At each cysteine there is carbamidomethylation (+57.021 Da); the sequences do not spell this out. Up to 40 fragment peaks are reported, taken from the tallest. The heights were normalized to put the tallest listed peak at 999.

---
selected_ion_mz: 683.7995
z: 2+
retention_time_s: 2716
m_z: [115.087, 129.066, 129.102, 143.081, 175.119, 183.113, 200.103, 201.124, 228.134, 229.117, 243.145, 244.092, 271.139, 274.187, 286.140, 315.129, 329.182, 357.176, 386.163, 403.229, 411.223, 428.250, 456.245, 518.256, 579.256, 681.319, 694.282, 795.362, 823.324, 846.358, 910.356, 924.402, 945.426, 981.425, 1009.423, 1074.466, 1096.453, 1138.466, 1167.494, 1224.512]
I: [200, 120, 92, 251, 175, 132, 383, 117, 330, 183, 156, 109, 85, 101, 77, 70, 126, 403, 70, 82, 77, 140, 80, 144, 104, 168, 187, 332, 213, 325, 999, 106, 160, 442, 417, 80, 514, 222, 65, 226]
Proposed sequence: AAGADGENYDEVR
Match confidence: confident
Other possibilities: none in contention
Modified residues: none; Precursor error: +3.5 ppm; Explained intensity: 48%; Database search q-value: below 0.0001; Order not fixed by the main ion series: none
Ions assigned: {"175.119": "y1", "274.187": "y2", "403.229": "y3", "518.256": "y4", "681.319": "y5", "795.362": "y6", "924.402": "y7", "981.425": "y8", "1096.453": "y9", "1167.494": "y10", "1224.512": "y11", "143.081": "b2", "200.103": "b3", "271.139": "b4", "386.163": "b5", "115.087": "a2", "243.145": "a4", "201.124": "internal EV-CO", "229.117": "internal EV", "244.092": "internal EN", "315.129": "internal AGAD"}
Probable second peptide in the scan: AGVEVSEDEM(+15.99)QR [z=2] - b2 129.066, b3 228.134, b4 357.176, b5 456.245, y4 579.256, y5 694.282, y6 823.324, y7 910.356, y8 1009.423, y9 1138.466

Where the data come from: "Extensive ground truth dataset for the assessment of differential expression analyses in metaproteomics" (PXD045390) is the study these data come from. Proteolysis: trypsin. MS instrument: Orbitrap Exploris 480 | fragmentation: HCD.